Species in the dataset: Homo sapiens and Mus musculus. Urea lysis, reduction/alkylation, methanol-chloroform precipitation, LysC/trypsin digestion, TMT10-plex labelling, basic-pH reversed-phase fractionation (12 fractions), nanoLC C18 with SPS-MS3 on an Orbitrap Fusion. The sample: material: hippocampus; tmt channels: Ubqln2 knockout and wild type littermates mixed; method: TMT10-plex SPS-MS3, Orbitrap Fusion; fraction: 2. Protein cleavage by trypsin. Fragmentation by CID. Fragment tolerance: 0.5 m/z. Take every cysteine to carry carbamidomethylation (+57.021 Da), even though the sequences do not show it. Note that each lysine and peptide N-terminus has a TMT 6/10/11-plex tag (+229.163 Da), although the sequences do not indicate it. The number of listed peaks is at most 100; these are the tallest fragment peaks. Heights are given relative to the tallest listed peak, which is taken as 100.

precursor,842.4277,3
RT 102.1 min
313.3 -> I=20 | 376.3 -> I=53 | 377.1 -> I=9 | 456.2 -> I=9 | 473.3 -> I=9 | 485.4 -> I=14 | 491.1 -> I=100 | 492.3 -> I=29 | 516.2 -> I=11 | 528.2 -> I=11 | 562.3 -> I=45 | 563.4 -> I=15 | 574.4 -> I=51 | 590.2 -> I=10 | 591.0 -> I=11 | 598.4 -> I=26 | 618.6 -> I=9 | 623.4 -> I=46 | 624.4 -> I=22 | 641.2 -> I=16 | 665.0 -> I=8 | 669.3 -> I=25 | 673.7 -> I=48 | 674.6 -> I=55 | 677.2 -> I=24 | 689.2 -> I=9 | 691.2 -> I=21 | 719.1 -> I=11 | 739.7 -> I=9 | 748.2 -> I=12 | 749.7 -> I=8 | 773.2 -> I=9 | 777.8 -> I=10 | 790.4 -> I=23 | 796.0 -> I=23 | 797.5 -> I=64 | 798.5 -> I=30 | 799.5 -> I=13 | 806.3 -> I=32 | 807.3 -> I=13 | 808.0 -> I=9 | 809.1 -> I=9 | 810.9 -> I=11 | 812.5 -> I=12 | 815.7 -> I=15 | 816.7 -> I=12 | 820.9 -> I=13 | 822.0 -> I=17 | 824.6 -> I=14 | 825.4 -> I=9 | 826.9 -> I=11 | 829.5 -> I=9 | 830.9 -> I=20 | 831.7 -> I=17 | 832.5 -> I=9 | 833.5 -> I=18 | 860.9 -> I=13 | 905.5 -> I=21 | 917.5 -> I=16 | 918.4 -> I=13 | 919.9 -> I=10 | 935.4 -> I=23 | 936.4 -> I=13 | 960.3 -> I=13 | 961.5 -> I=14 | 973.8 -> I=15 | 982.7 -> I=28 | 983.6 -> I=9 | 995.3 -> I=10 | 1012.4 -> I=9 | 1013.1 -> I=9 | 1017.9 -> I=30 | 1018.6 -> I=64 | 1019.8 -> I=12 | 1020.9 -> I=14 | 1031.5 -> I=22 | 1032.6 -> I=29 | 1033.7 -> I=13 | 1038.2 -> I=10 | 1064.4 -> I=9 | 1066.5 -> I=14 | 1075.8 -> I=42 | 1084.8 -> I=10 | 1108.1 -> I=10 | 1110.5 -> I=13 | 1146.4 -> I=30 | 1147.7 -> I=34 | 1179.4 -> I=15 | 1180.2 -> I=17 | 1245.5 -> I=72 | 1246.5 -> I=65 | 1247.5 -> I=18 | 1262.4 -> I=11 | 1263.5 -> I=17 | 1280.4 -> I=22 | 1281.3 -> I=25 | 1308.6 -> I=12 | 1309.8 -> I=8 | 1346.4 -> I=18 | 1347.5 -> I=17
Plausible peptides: {"AALLAQYADVTDEEDEADK": "high"}
Modifications: only the fixed ones | Formula: C103[13C]8H175N23[15N]2O41 | Calculated mass: 2524.2586 Da | Bond coverage: 15 of 18 | Source protein: Coiled-coil domain-containing protein 43 (Ccdc43, Q9CR29) | Taxon: Mus musculus | Observed mass: 2524.261 Da | Residues the ladder does not order: A1-L3, Y7-A8
Peak identities: 491.1 is y2 | 1245.5 is b10 | 1246.5 is b10 13C | 797.5 is b6 | 376.3 is y1 | 673.7 is b11++ | 623.4 is b10++ | 562.3 is y3 | 1075.8 is b18++ | 806.3 is y5 | 1146.4 is b9 | 798.5 is b6 13C | 1017.9 is b17++ | 492.3 is y2 13C | 982.7 is b16++ | 598.4 is b4 | 669.3 is b5 | 935.4 is y6 | 796.0 is b13++ | 1031.5 is b8 | 1280.4 is y9 | 691.2 is y4 | 563.4 is y3 13C | 1179.4 is y8 | 1020.9 is y16++ | 485.4 is b3 | 936.4 is y6 13C | 807.3 is y5 13C | 377.1 is y1 13C | 1064.4 is y7